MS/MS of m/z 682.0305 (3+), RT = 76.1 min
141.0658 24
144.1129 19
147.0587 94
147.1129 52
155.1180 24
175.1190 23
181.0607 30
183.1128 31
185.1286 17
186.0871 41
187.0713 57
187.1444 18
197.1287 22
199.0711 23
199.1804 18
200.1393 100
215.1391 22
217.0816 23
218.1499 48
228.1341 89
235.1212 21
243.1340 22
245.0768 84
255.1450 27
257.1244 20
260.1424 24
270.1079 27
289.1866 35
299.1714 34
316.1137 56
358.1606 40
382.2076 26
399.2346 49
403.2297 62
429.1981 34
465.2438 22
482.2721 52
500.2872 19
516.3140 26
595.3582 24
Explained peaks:
147.1129,y_1
218.1499,y_2
289.1866,y_3
403.2297,y_4
516.3140,y_5
228.1341,b_2
200.1393,a_2
257.1244,internal NAA
299.1714,internal INA
316.1137,internal ADE
358.1606,internal DEL
429.1981,internal LADE
Plausible peptides:
#1 NIK(cam)TIAEC(cam)LADELINAAK (20%)
#2 NIKTIAEC(cam)LAD(cam)ELINAAK (5%)
#3 NIKTIAEC(cam)LADE(cam)LINAAK (5%)
#4 NIKTIAE(cam)C(cam)LADELINAAK (5%)
Precursor neutral mass: 2043.070 Da

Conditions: The sample was digested using trypsin. The fragmentation method was HCD.